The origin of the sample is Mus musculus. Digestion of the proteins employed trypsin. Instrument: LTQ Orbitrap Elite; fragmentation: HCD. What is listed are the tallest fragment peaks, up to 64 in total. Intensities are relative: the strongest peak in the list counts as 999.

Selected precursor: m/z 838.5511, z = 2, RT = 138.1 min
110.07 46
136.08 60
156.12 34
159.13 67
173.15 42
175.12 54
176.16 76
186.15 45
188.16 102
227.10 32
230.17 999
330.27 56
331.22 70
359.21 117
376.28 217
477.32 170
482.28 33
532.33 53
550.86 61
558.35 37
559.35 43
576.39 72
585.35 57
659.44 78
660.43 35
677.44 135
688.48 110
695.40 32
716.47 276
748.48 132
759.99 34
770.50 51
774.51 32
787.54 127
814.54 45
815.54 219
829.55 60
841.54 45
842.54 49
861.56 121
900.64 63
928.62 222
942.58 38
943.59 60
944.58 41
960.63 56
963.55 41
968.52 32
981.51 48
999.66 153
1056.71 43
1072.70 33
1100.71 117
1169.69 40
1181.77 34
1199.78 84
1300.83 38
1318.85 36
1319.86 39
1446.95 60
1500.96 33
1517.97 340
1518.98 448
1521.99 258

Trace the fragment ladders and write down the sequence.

With a charge of 2+, the precursor at m/z 838.5511 amounts to 1675.088 Da as a neutral molecule.

y-ion ladder, read starting at the C-terminus, from H2O plus a proton (19.018):
y1 376.28: +357.26 = K(+229.16)
y2 477.32: +101.04 = T
y3 576.39: +99.07 = V
y4 677.44: +101.05 = T
y5 748.48: +71.04 = A
y6 861.56: +113.08 = L/I
y7 960.63: +99.07 = V
Beyond the last y ion, up to the whole peptide (MH+): 715.46 = possibly E + K(+229.16), after taking off the terminal +229.16 (order not shown)

b series, N-terminal end first, starting from the mass of a proton (1.007):
b1 359.21: +358.20 = E with the terminal +229.16
b2 716.47: +357.26 = K(+229.16)
b3 815.54: +99.07 = V
b4 928.62: +113.08 = L/I
b5 999.66: +71.04 = A
b6 1100.71: +101.05 = T
b7 1199.78: +99.07 = V
b8 1300.83: +101.05 = T
Final b -> MH+ less water: 357.25 = K(+229.16)

For the matched peptide, [TMT6plex]-EK[TMT6plex]VLATVTK[TMT6plex], the calculated mass is 1675.085 Da. Note that the steps do not separate L from I.

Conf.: confident
Ions assigned:
y1 +K[TMT6plex]: 376.28
y2 +T: 477.32
y3 +V: 576.39
y4 +T: 677.44
y5 +A: 748.48
y6 +L: 861.56
y7 +V: 960.63
y8²⁺ +K[TMT6plex]: 659.44
b1 +[TMT6plex]-E: 359.21
b2 +K[TMT6plex]: 716.47
b3 +V: 815.54
b4 +L: 928.62
b5 +A: 999.66
b6 +T: 1100.71
b6²⁺: 550.86
b7 +V: 1199.78
b8 +T: 1300.83
b7-H2O: 1181.77
a1: 331.22
a2: 688.48
a3: 787.54
a4: 900.64
precursor-H2O²⁺: 829.55
intact tag: 230.17